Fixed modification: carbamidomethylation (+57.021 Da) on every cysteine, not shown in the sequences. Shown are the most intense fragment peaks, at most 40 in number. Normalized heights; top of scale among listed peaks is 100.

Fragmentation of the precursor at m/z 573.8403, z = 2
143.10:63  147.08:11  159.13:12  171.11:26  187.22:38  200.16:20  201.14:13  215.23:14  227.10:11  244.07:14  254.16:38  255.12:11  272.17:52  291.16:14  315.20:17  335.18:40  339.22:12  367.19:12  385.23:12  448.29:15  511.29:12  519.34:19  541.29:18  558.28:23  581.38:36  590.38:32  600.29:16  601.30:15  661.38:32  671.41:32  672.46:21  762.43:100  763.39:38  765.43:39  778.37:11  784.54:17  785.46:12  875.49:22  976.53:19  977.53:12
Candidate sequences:
- GITITAAAISTK 0.99
Mods: none
Molecular formula: C50H91N13O17
Calculated monoisotopic mass: 1145.6656 Da
Error: +0.4 ppm
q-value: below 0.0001
Protein match: Elongation factor G 1 (fusA1, Q118Z3)
Order taken from the database: G1-I2, S10-T11
Ions assigned: 762.43 y8, 143.10 a2, 272.17 b3, 335.18 y3, 254.16 b3-18, 763.39 y8+i, 590.38 y6, 661.38 y7, 171.11 b2, 875.49 y9, 976.53 y10, 519.34 y5, 448.29 y4, 244.07 a3, 977.53 y10+i, 367.19 b4-18, 385.23 b4, 147.08 y1

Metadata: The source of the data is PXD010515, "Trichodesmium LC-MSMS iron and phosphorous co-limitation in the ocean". Source organism: Trichodesmium erythraeum IMS101. Sample details: strain: IMS101. Cleavage enzyme: trypsin. Data acquired on Orbitrap Fusion. Fragment masses are of low resolution, good to about 0.5 m/z.